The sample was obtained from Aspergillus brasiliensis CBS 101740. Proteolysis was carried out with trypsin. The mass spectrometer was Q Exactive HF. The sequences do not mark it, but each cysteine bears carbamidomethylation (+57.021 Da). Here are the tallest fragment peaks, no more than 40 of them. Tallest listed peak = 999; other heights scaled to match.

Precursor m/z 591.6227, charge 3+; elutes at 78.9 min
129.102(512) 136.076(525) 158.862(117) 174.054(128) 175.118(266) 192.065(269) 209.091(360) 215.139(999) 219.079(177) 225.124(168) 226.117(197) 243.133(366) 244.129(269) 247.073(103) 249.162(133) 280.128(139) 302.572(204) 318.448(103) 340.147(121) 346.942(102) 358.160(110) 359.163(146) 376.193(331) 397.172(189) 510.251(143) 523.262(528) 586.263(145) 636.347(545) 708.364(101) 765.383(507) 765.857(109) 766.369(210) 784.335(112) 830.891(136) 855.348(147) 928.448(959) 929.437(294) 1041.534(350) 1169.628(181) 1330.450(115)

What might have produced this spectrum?
LEDMDKLYELFSNR [high]

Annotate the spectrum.
136.076 [imm(Y)], 175.118 [y1], 215.139 [a2], 219.079 [internal DM-CO], 225.124 [b2-H2O], 243.133 [b2], 244.129 [internal DK], 247.073 [internal DM], 340.147 [b3-H2O], 358.160 [b3], 359.163 [y3-NH3], 376.193 [y3], 523.262 [y4], 636.347 [y5], 765.383 [y6], 765.857 [y12++], 928.448 [y7], 1041.534 [y8], 1169.628 [y9]